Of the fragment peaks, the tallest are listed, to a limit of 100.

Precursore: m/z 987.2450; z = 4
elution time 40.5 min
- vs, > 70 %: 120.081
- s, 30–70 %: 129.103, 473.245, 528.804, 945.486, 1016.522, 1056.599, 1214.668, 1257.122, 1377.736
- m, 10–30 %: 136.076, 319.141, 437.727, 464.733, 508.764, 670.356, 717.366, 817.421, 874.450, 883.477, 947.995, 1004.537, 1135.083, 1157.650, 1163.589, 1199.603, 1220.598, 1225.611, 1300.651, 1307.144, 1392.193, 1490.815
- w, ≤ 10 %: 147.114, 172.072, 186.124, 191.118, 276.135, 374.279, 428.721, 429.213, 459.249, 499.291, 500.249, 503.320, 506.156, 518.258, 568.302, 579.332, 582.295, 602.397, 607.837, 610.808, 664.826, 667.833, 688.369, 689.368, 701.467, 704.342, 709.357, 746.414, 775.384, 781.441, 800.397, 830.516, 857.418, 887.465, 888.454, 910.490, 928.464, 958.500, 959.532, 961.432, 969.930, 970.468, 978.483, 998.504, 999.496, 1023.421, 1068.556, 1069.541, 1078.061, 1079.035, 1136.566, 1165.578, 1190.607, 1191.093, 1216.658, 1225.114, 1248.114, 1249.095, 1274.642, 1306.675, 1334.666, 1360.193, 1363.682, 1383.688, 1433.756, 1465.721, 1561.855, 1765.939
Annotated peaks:
120.08 → immonium F
129.10 → y1-H2O
136.08 → immonium Y
147.11 → y1
172.07 → internal GN
276.14 → internal FGA
319.14 → internal GNF
374.28 → y3
428.72 → b9-H2O²⁺
429.21 → b9-NH3²⁺
437.73 → b9²⁺
464.73 → b10-NH3²⁺
473.25 → b10²⁺
499.29 → b5
500.25 → b11-NH3²⁺
503.32 → y4
506.16 → internal DENM(ox)
508.76 → b11²⁺
528.80 → y9²⁺
579.33 → y10²⁺
582.30 → b12²⁺
602.40 → y5
607.84 → y11²⁺
610.81 → b13²⁺
667.83 → b14²⁺
670.36 → b7
689.37 → y12²⁺
701.47 → y6
717.37 → b15²⁺
781.44 → y14²⁺
800.40 → b8-NH3
817.42 → b8
857.42 → b9-NH3
874.45 → b9
883.48 → y16²⁺
928.46 → y25³⁺
945.49 → b10
948.00 → y17²⁺
961.43 → b19-NH3²⁺
969.93 → b19²⁺
998.50 → b11-H2O
999.50 → b11-NH3
1004.54 → y18²⁺
1016.52 → b11
1056.60 → y9
1069.54 → y19-NH3²⁺
1078.06 → y19²⁺
1135.08 → y20²⁺
1157.65 → y10
1163.59 → b12
1190.61 → y21-H2O²⁺
1191.09 → y21-NH3²⁺
1199.60 → y21²⁺
1214.67 → y11
1220.60 → b13
1225.11 → y22-CH4SO²⁺
1225.61 → y22-CH4SO²⁺+i
1248.11 → y22-H2O²⁺
1257.12 → y22²⁺
1334.67 → b14
1360.19 → y25-CH4SO²⁺
1363.68 → y24²⁺
1377.74 → y12
1383.69 → y25-NH3²⁺
1392.19 → y25²⁺
1465.72 → y26²⁺
1490.82 → y13
1561.86 → y14
1765.94 → y16
Best match: AGLKEGNFGAAFGNVDENM(ox)LEGFALYGTPEEVVEKVK 99%
Molecular formula: C176H269N43O58S
Theoretical neutral mass: 3944.9142 Da
Precursor mass error: +9.3 ppm
Intensity explained: 83%
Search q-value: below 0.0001
Observed mass: 3944.951 Da

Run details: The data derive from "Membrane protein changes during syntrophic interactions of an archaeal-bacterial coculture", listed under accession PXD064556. Species listed for the study: Nitratidesulfovibrio vulgaris str. Hildenborough and Methanococcus maripaludis S2. Sample conditions: material: whole cells; medium: CCMA medium, anaerobic, 37 °C; time: stationary phase. Enzyme: trypsin. Acquired on Orbitrap Exploris 480 with HCD.